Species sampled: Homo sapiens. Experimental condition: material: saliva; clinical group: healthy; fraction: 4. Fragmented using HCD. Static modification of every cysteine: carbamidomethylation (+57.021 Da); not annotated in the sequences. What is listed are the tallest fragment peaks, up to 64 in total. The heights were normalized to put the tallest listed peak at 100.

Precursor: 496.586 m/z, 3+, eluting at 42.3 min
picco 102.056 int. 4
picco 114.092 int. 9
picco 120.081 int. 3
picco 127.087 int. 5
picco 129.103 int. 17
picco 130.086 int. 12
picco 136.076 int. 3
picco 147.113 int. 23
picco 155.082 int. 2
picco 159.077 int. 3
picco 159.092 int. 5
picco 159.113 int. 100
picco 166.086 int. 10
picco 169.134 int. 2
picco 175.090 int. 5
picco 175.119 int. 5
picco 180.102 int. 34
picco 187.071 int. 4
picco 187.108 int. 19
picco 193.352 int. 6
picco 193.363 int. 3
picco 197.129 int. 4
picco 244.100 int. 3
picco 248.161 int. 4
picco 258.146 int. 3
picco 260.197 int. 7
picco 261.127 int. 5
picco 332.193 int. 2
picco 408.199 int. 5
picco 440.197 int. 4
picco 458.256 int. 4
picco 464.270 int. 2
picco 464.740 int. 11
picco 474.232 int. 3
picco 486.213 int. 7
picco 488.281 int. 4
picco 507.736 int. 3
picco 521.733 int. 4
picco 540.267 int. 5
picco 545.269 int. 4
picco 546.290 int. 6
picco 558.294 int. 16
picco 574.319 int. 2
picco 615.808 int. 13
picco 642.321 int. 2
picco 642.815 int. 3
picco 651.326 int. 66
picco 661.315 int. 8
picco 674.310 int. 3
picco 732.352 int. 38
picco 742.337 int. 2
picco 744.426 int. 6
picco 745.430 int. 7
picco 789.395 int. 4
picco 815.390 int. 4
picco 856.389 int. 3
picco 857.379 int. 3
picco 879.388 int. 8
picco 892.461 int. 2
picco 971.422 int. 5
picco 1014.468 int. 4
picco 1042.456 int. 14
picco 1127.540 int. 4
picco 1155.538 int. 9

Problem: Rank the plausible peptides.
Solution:
#1 SVADAEQRGENALK, 99%

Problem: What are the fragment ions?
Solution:
147.11	y1+
260.20	y2+
574.32	y5+
458.26	y8++
558.29	y10++
615.81	y11++
651.33	y12++
187.11	b2+
258.15	b3+
129.10	y1-H2O+
130.09	y1-NH3+
642.32	y12-H2O++
642.82	y12-NH3++
159.11	a2+
159.08	int. AD-CO
187.07	int. AD
102.06	immonium E